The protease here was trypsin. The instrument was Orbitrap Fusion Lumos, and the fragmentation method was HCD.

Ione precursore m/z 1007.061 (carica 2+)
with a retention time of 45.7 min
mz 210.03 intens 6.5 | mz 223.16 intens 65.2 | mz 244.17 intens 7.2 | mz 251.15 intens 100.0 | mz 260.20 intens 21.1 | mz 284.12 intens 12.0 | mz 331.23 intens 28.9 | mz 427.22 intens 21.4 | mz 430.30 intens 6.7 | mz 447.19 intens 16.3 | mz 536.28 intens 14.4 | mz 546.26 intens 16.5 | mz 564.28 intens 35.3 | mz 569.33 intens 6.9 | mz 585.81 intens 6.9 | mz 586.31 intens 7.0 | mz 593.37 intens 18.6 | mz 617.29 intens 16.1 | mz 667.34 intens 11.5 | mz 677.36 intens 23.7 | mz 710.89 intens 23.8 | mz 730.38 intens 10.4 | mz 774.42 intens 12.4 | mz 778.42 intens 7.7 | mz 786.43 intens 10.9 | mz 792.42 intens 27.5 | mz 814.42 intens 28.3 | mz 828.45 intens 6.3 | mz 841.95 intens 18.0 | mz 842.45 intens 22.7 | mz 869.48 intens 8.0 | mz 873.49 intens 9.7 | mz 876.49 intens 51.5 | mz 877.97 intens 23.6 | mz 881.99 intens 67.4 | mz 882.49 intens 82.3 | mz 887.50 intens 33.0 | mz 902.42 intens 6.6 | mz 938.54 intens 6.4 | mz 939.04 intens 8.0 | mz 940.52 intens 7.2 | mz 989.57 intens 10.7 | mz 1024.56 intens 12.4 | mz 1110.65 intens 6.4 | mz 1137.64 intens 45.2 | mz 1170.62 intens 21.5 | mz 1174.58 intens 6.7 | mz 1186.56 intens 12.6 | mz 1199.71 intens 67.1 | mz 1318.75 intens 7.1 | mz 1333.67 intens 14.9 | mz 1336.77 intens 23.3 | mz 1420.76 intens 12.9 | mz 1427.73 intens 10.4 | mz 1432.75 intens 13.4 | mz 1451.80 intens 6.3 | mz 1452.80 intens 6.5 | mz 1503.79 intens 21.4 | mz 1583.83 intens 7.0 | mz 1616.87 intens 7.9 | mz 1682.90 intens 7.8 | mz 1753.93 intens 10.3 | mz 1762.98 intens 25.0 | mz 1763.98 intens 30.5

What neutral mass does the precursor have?
2012.107 Da [(m/z − 1.00728) × 2].

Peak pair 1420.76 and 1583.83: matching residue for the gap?
Spacing 163.07 -> tyrosine (Y), residue mass 163.06.

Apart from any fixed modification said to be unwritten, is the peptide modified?
No, none to report.

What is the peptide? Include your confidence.
HLPTLDHPIIPADYVAIK
P(correct): 99%

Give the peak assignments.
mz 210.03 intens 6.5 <none> | mz 223.16 intens 65.2 <a2> | mz 244.17 intens 7.2 <none> | mz 251.15 intens 100.0 <b2> | mz 260.20 intens 21.1 <y2> | mz 284.12 intens 12.0 <internal-PAD> | mz 331.23 intens 28.9 <y3> | mz 427.22 intens 21.4 <internal-PTLD> | mz 430.30 intens 6.7 <y4> | mz 447.19 intens 16.3 <internal-PADY> | mz 536.28 intens 14.4 <none> | mz 546.26 intens 16.5 <internal-PADYV> | mz 564.28 intens 35.3 <internal-PTLDH> | mz 569.33 intens 6.9 <b10++> | mz 585.81 intens 6.9 <none> | mz 586.31 intens 7.0 <none> | mz 593.37 intens 18.6 <y5> | mz 617.29 intens 16.1 <internal-PADYVA> | mz 667.34 intens 11.5 <none> | mz 677.36 intens 23.7 <b6> | mz 710.89 intens 23.8 <b13++> | mz 730.38 intens 10.4 <none> | mz 774.42 intens 12.4 <none> | mz 778.42 intens 7.7 <none> | mz 786.43 intens 10.9 <a7> | mz 792.42 intens 27.5 <b14++> | mz 814.42 intens 28.3 <b7> | mz 828.45 intens 6.3 <none> | mz 841.95 intens 18.0 <b15++> | mz 842.45 intens 22.7 <b15++ 13C> | mz 869.48 intens 8.0 <none> | mz 873.49 intens 9.7 <none> | mz 876.49 intens 51.5 <y8> | mz 877.97 intens 23.6 <none> | mz 881.99 intens 67.4 <y16++> | mz 882.49 intens 82.3 <y16++ 13C> | mz 887.50 intens 33.0 <none> | mz 902.42 intens 6.6 <none> | mz 938.54 intens 6.4 <y17++> | mz 939.04 intens 8.0 <y17++ 13C> | mz 940.52 intens 7.2 <none> | mz 989.57 intens 10.7 <y9> | mz 1024.56 intens 12.4 <b9> | mz 1110.65 intens 6.4 <none> | mz 1137.64 intens 45.2 <b10> | mz 1170.62 intens 21.5 <none> | mz 1174.58 intens 6.7 <none> | mz 1186.56 intens 12.6 <none> | mz 1199.71 intens 67.1 <y11> | mz 1318.75 intens 7.1 <y12-H2O> | mz 1333.67 intens 14.9 <none> | mz 1336.77 intens 23.3 <y12> | mz 1420.76 intens 12.9 <b13> | mz 1427.73 intens 10.4 <none> | mz 1432.75 intens 13.4 <none> | mz 1451.80 intens 6.3 <y13> | mz 1452.80 intens 6.5 <y13 13C> | mz 1503.79 intens 21.4 <none> | mz 1583.83 intens 7.0 <b14> | mz 1616.87 intens 7.9 <none> | mz 1682.90 intens 7.8 <b15> | mz 1753.93 intens 10.3 <b16> | mz 1762.98 intens 25.0 <y16> | mz 1763.98 intens 30.5 <y16 13C>

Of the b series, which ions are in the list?
b2, b6, b7, b9, b10, b13, b14, b15 and b16.